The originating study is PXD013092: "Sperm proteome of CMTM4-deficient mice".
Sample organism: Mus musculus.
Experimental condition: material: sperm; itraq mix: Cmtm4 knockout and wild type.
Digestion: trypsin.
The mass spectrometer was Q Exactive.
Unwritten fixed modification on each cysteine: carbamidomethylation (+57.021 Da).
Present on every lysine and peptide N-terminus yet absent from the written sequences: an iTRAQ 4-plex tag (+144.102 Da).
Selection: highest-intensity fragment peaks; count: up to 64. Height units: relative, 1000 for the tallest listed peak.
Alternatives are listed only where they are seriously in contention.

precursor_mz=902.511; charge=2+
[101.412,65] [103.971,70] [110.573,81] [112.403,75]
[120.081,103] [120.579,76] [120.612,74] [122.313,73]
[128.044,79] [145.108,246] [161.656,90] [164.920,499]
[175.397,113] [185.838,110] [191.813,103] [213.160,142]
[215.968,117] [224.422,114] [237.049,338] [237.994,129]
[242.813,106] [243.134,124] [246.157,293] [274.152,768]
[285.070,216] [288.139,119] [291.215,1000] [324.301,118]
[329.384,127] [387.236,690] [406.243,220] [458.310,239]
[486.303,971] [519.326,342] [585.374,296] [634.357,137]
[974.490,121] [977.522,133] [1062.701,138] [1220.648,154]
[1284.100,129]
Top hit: EIVVLETLEDIDK
How sure: 0.99
Chemical formula: C75[13C]6H138N16[15N]2O27 | Theoretical neutral mass: 1803.0121 Da | Share of listed intensity explained: 61% | Source protein: Reticulocalbin-1 (Rcn1, Q05186) | Measured neutral mass: 1803.007 Da | Order taken from the database: L5-E6, T7-E9
Marked peaks: 145.108 [whole tag]; 213.160 [int. IV]; 243.134 [int. LE]; 246.157 [a_1]; 274.152 [b_1]; 291.215 [y_1]; 387.236 [b_2]; 406.243 [y_2]; 458.310 [a_3]; 486.303 [b_3]; 519.326 [y_3]; 585.374 [b_4]; 634.357 [y_4]; 977.522 [y_7]